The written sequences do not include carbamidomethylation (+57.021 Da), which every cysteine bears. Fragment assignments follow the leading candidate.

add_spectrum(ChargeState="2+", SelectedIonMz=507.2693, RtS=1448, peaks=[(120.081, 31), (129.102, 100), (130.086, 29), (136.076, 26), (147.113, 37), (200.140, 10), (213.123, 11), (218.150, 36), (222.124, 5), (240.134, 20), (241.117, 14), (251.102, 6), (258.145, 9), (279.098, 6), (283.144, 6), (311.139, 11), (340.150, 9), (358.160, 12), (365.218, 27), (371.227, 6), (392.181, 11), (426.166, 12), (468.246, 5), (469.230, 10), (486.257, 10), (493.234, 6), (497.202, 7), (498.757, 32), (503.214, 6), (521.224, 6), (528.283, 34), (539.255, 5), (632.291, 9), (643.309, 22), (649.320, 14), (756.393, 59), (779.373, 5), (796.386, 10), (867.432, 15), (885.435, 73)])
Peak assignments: nothing assigned
Sequence: none found
Neutral mass: 1012.524 Da

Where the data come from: The analysed material came from Homo sapiens. Digested with trypsin. Peptide fragmentation: HCD.